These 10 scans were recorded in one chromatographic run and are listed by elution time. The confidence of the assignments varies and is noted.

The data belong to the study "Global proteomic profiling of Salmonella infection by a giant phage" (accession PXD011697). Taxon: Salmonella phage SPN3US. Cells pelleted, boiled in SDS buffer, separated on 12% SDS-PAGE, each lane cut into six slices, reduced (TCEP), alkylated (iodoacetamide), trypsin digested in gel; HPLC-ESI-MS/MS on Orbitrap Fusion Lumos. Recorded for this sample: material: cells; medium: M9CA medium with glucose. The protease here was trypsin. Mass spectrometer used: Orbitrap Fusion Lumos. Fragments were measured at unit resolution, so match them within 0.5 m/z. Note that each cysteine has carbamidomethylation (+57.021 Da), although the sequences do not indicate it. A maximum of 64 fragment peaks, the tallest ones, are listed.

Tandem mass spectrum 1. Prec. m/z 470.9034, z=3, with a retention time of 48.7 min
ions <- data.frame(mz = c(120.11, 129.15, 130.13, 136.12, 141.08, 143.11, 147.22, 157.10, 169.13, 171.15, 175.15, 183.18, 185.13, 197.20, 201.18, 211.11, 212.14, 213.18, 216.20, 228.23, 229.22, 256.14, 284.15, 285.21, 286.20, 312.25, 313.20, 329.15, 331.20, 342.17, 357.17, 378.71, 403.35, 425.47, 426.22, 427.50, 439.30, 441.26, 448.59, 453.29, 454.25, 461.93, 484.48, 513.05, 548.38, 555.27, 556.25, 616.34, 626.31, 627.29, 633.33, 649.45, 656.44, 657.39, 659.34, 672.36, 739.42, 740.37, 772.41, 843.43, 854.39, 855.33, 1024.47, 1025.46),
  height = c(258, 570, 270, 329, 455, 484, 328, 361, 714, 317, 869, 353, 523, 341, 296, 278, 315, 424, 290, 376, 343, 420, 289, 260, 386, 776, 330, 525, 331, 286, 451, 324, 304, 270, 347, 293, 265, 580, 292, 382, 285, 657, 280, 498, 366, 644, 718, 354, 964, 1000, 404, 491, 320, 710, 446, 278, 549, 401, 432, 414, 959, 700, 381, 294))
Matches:
* IN(+0.98)SAGLDLANEHR (75%)
* INSAGLDLAN(+0.98)EHR (15%)
Identified fragments (top candidate):
y1: 175.15
y2: 312.25
y3: 441.26
y4: 555.27
y5: 626.31
y6: 739.42
y7: 854.39
y8++: 484.48
y9: 1024.47
y9++: 513.05
y9+++: 342.17
y10++: 548.38
y12++: 649.45
b7: 672.36
b2-H2O: 211.11
a2: 201.18
y7++ or y12-H2O+++: 427.50
y9 iso1: 1025.46

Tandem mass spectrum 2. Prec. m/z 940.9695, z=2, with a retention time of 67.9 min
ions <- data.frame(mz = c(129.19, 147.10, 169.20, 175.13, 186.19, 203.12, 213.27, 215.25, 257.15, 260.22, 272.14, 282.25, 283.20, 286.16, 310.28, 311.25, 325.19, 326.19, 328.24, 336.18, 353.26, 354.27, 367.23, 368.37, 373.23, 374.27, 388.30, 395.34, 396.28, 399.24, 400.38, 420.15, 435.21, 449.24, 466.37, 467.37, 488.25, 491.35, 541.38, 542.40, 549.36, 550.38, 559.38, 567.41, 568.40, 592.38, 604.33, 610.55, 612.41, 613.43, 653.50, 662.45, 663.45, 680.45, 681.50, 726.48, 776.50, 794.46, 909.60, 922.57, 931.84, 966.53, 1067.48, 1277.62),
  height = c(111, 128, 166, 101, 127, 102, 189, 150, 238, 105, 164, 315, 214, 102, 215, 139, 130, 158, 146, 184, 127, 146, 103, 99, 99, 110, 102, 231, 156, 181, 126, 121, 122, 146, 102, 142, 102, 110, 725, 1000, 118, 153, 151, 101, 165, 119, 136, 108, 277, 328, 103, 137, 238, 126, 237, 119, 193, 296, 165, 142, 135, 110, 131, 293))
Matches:
* AGQYLAPITGN(+0.98)NYEAGLK (80%)
* AGQYLAPITGNN(+0.98)YEAGLK (15%)
Identified fragments (top candidate):
y1: 147.10
y2: 260.22
y4: 388.30
y6: 680.45
y7: 794.46
y8: 909.60
y9: 966.53
y10: 1067.48
y12: 1277.62
b2: 129.19
b3: 257.15
b4: 420.15
b6: 604.33
y6-H2O: 662.45
y6-NH3: 663.45
y7-H2O: 776.50

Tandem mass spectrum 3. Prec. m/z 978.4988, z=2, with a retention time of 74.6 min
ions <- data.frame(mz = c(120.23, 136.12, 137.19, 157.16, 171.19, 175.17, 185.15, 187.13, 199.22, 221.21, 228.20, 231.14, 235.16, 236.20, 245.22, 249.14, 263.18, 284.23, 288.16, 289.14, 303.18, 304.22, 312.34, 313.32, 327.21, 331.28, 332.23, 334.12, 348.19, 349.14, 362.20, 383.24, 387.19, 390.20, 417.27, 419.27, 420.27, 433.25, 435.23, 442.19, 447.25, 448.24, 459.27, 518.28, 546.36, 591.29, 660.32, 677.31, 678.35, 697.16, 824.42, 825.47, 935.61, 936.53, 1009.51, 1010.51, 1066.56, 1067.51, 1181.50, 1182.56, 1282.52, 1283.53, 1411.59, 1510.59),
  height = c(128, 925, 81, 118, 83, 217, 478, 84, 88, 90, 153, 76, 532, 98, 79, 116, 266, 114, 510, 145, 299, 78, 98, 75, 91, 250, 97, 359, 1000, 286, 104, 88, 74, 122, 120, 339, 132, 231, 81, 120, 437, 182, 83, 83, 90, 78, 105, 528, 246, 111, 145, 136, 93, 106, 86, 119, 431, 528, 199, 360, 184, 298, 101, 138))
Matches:
* IAYVVQTN(+0.98)GGQFPYELR (80%)
* IAYVVQTNGGQ(+0.98)FPYELR (5%)
Identified fragments (top candidate):
y1: 175.17
y2: 288.16
y3: 417.27
y5: 677.31
y6: 824.42
y8: 1009.51
y9: 1066.56
y10: 1181.50
y10++: 591.29
y11: 1282.52
b2: 185.15
b3: 348.19
b4: 447.25
b5: 546.36
y5-NH3: 660.32
a2: 157.16
a4: 419.27
a5: 518.28
imm Y: 136.12
b4 iso1: 448.24
y5 iso1: 678.35

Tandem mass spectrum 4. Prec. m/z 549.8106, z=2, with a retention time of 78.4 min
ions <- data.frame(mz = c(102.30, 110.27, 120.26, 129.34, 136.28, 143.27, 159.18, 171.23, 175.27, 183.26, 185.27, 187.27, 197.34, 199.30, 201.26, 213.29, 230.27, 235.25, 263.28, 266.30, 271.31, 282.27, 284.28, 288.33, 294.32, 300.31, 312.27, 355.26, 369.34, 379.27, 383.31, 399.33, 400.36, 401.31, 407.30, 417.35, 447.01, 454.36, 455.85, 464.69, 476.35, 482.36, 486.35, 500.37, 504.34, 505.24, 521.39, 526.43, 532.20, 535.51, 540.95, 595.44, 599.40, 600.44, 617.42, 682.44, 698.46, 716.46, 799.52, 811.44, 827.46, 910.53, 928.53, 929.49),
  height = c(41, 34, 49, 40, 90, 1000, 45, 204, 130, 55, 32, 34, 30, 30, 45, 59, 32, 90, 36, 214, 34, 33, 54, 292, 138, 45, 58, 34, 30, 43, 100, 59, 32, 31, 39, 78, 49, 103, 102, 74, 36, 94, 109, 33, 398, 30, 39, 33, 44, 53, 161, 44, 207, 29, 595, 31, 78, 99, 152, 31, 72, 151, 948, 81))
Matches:
* GIET(-18.01)VLSELR (75%)
Identified fragments:
y1: 175.27
y2: 288.33
y3: 417.35
y4: 504.34
y5: 617.42
y6: 716.46
y7: 799.52
y8: 928.53
y9++: 521.39
b2: 171.23
b3: 300.31
b4: 383.31
b5: 482.36
b6: 595.44
b7: 682.44
b8: 811.44
y2-NH3: 271.31
y3-H2O: 399.33
y4-H2O: 486.35
y5-H2O: 599.40
y6-H2O: 698.46
y8-H2O: 910.53
y8-H2O++: 455.85
b3-H2O: 282.27
a2: 143.27
a4: 355.26
a5: 454.36
precursor-H2O++: 540.95
y4 iso1: 505.24
y8 iso1: 929.49

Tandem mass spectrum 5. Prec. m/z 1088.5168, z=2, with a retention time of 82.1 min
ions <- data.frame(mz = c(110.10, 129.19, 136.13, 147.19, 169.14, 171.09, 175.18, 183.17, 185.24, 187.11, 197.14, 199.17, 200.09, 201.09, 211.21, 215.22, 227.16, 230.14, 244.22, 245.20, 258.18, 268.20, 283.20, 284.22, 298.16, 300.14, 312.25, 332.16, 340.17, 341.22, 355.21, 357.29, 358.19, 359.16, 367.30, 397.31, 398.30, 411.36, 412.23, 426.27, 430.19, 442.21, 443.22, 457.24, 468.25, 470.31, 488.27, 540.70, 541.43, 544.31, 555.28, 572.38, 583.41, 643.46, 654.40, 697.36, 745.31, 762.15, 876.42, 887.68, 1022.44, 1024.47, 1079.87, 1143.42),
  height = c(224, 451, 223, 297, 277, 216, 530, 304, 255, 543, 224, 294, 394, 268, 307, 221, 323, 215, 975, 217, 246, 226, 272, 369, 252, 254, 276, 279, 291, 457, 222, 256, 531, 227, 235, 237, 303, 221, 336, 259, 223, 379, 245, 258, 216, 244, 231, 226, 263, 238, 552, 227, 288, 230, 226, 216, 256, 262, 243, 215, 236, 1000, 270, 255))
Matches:
* LPEGWATSTINEMCNLNPK via the M+1 peak (99%)
Formula: C93H147N25O31S2; Monoisotopic mass: 2174.0136 Da; Residues the ladder does not order: L1-P2, T7-E12, C14-L16
Identified fragments:
y1: 147.19
y2: 244.22
y3: 358.19
y6: 745.31
y7: 876.42
b2: 211.21
b3: 340.17
b4: 397.31
b5: 583.41
b6: 654.40
y1-H2O: 129.19
y3-NH3: 341.22
a2: 183.17
a3: 312.25

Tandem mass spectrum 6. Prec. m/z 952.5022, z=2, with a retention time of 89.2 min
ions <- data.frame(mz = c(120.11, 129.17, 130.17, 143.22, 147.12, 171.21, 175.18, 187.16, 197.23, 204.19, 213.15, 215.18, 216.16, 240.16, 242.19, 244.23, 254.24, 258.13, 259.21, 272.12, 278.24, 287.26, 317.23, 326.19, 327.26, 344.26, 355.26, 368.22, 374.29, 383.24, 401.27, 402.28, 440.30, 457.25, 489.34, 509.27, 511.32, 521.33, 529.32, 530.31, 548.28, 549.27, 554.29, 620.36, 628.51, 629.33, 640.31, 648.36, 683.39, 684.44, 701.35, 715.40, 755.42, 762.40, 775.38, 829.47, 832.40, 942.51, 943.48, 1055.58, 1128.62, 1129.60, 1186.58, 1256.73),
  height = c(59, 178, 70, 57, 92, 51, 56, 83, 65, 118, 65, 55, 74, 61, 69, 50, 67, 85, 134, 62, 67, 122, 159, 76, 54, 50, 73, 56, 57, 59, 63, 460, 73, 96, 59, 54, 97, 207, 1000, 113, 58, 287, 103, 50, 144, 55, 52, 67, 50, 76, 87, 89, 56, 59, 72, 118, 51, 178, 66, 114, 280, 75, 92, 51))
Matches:
* GLTNANFMIINSVPDLGK (99%)
Formula: C84H138N22O26S; Monoisotopic mass: 1902.9873 Da; Termini: one end was not made by the enzyme; Residues the ladder does not order: G1-L2, N4-A5, N6-F7, P14-D15
Identified fragments:
y1: 147.12
y2: 204.19
y3: 317.23
y5: 529.32
y6: 628.51
y7: 715.40
y8: 829.47
y9: 942.51
y10: 1055.58
y11: 1186.58
b2: 171.21
b3: 272.12
b5: 457.25
y1-H2O: 129.17
y2-NH3: 187.16
y5-H2O: 511.32
b3-H2O: 254.24
b4-H2O: 368.22
b5-NH3: 440.30
b6-NH3: 554.29
b7-NH3: 701.35
b8-NH3: 832.40
a2: 143.22
a3: 244.23
imm F: 120.11
y5 iso1: 530.31
y6 iso1: 629.33

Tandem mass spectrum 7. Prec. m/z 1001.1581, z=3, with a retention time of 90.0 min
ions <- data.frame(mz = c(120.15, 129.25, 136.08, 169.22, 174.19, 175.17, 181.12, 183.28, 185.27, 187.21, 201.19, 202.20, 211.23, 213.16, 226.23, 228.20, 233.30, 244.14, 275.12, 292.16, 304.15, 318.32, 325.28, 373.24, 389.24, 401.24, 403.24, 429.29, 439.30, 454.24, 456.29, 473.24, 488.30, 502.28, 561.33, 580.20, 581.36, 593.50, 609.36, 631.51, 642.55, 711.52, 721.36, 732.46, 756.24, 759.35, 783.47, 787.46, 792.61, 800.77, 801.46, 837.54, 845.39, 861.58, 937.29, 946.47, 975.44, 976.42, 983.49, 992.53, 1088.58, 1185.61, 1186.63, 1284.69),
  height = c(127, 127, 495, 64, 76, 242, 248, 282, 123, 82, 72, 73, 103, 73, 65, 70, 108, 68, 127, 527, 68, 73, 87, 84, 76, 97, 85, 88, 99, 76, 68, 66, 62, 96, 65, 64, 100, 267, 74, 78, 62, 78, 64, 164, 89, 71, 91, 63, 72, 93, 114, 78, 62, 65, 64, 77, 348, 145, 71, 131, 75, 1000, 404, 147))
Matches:
* YQFGLFDKEGNW(+31.99)TVVPINETEVVER (75%)
Identified fragments:
y1: 175.17
y2: 304.15
y3: 403.24
y3++: 202.20
y4: 502.28
y5: 631.51
y6: 732.46
y7: 861.58
y8: 975.44
y8++: 488.30
y9: 1088.58
y11: 1284.69
b2: 292.16
b3: 439.30
b5: 609.36
b12++: 759.35
b2-NH3: 275.12
a5: 581.36
b10++ or y10++: 593.50
y10 or b10: 1185.61
imm F: 120.15
imm Y: 136.08
y8 iso1: 976.42

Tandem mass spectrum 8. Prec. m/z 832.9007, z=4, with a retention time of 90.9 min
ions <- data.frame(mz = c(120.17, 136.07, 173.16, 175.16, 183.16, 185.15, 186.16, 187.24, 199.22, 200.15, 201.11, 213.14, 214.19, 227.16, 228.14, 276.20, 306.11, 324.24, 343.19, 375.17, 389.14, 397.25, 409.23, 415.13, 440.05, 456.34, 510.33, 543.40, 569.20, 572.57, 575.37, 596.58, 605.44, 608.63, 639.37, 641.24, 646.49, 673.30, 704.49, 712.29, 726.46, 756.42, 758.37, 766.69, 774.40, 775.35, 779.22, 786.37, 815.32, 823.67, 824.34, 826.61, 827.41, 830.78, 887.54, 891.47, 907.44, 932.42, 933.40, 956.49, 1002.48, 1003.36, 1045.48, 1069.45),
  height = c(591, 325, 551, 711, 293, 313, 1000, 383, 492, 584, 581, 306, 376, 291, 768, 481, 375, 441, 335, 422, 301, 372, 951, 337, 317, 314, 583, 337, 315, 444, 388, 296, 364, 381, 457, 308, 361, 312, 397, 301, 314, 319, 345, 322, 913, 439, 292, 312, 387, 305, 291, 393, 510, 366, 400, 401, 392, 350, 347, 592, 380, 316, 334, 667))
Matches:
* SLIAGHM(+31.99)TEIMQLLNLDLSDDSLM(+15.99)ETPHR (20%)
* SLIAGHM(+31.99)TEIM(+15.99)QLLNLDLSDDSLMETPHR (10%)
* SLIAGHMTEIM(+31.99)QLLNLDLSDDSLM(+15.99)ETPHR (5%)
Identified fragments (top candidate):
y1: 175.16
y3: 409.23
y4: 510.33
y5: 639.37
y6: 786.37
b2-H2O: 183.16
a2: 173.16

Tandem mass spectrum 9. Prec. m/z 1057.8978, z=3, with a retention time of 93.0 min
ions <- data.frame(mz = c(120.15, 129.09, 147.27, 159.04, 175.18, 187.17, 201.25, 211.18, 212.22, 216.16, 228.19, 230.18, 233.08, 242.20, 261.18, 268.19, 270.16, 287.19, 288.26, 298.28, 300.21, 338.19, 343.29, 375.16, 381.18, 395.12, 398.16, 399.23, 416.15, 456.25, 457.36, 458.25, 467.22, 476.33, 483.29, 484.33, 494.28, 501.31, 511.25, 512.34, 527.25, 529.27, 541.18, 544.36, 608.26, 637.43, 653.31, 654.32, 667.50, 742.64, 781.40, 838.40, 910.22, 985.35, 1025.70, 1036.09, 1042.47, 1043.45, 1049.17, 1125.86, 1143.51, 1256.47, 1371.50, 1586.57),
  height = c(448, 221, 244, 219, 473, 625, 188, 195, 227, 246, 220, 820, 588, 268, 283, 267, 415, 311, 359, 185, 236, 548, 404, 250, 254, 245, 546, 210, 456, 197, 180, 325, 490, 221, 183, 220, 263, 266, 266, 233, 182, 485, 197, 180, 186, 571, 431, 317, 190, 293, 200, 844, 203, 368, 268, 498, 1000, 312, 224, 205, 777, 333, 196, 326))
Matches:
* FINTMSQVPTITQLLPLPASEDDDLKRK via the M+1 peak (90%)
Formula: C140H232N36O45S; Monoisotopic mass: 3169.6693 Da; Residues the ladder does not order: F1-I2, M5-V8, P9-T12, Q13-L15, P16-L17, P18-D23, K26-R27
Identified fragments:
y1: 147.27
y3++: 216.16
y4: 544.36
y11++: 637.43
y13++: 742.64
y20++: 1125.86
b2: 261.18
b3: 375.16
b4: 476.33
b12++: 667.50
b23++: 1256.47
y1-H2O: 129.09
b4-H2O: 458.25
a2: 233.08
imm F: 120.15

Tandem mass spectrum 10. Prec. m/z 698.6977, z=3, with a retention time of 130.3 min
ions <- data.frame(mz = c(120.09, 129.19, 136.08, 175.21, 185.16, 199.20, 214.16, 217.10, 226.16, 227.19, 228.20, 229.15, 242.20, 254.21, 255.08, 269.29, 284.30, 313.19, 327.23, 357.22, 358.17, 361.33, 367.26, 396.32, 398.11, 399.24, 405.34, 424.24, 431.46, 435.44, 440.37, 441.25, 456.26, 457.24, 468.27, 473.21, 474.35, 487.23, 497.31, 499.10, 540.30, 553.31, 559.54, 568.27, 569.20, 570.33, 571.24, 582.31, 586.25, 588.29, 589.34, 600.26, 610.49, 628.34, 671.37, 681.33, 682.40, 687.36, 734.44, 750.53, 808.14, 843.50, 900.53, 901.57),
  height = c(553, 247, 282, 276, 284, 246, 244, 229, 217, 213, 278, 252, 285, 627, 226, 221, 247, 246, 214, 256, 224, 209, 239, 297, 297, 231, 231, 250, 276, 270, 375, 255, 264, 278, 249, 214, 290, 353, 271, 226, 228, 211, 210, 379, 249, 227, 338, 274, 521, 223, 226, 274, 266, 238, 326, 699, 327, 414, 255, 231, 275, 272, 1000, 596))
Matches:
* GPMSTLYGSDAIGGVVNIITK via the M+1 peak (80%)
Identified fragments:
y3: 361.33
y5: 588.29
y6: 687.36
y8: 843.50
y9: 900.53
y12++: 600.26
b7: 750.53
b5-H2O or y4-H2O: 456.26
y4 or b5: 474.35
imm Y: 136.08
y9 iso1: 901.57